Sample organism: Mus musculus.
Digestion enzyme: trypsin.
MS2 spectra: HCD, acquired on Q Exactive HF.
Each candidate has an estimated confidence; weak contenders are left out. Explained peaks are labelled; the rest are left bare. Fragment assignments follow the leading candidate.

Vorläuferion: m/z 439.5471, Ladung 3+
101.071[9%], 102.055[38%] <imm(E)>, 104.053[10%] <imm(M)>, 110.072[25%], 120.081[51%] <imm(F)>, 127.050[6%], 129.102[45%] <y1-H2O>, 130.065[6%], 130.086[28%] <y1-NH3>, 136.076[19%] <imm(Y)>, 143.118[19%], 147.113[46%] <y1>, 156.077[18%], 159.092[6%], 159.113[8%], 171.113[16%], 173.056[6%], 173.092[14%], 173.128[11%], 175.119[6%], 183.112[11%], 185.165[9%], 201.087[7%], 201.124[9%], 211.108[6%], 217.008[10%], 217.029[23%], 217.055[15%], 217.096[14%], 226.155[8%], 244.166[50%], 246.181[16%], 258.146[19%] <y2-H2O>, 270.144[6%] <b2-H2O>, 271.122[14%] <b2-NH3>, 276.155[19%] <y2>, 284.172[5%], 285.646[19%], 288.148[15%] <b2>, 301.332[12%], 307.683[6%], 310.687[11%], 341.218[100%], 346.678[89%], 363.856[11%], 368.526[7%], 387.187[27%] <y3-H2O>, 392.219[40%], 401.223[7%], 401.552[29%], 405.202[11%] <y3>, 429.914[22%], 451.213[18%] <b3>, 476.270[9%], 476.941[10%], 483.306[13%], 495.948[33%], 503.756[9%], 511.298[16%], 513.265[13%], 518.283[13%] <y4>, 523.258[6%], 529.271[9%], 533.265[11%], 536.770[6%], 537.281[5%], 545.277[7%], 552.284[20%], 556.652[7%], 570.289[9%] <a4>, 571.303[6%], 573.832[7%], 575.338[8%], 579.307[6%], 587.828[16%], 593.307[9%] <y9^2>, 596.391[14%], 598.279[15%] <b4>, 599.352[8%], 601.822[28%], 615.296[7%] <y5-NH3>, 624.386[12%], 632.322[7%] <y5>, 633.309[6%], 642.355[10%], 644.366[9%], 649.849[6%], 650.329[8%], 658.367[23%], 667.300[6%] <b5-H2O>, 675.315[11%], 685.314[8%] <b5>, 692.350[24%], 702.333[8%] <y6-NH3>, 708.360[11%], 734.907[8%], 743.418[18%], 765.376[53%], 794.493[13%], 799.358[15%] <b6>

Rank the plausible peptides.
MRYFSNIEEK, near certain

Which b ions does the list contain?
b2, b3, b4, b5 and b6.

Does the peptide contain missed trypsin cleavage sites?
1 missed, following R2.

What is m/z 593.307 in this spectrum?
The signal at m/z 593.307 corresponds to y9^2, namely the last 9 residues (RYFSNIEEK), charge 2+.

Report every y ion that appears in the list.
y1, y2, y3, y4, y5 and y9.